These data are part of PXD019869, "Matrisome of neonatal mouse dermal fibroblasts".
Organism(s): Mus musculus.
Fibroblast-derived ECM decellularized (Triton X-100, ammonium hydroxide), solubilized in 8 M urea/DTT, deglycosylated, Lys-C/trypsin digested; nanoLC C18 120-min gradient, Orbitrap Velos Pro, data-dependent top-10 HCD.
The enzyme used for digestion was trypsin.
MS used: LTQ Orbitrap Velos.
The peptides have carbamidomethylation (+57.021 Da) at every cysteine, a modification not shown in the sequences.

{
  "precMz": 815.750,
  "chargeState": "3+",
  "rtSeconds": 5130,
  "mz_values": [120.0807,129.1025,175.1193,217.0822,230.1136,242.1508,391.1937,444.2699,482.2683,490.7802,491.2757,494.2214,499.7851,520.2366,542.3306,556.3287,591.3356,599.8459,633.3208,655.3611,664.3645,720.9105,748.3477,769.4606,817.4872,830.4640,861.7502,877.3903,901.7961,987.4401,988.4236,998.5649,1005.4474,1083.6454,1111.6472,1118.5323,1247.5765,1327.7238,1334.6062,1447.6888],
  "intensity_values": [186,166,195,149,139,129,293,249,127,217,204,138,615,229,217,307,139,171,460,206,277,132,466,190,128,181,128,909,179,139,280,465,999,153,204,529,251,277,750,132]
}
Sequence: KIRELETQISELQEDLESER
P(correct): 0.99
Other candidates: -
Chemical formula: C102H173N29O40
Calculated mass: 2444.2395 Da
Bond coverage: 12 of 19
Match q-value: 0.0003
Protein's organism: Mus musculus
Observed mass: 2444.228 Da
Order not fixed by the main ion series: K1-E6, T7-Q8, S18-E19
Peak labels:
y1	175.1193
y3	391.1937
y4	520.2366
y5	633.3208
y6	748.3477
y7	877.3903
y8	1005.4474
y9	1118.5323
y10	1247.5765
y11	1334.6062
y12	1447.6888
b6	769.4606
b8	998.5649
b8++	499.7851
b9	1111.6472
b9++	556.3287
b10++	599.8459
b11	1327.7238
b11++	664.3645
b12++	720.9105
y8-H2O	987.4401
y8-NH3	988.4236
y8-H2O++	494.2214
b8-H2O++	490.7802
b8-NH3++	491.2757
b10-NH3++	591.3356
b11-H2O++	655.3611
a9	1083.6454
SE internal	217.0822
TQ internal	230.1136
QI internal	242.1508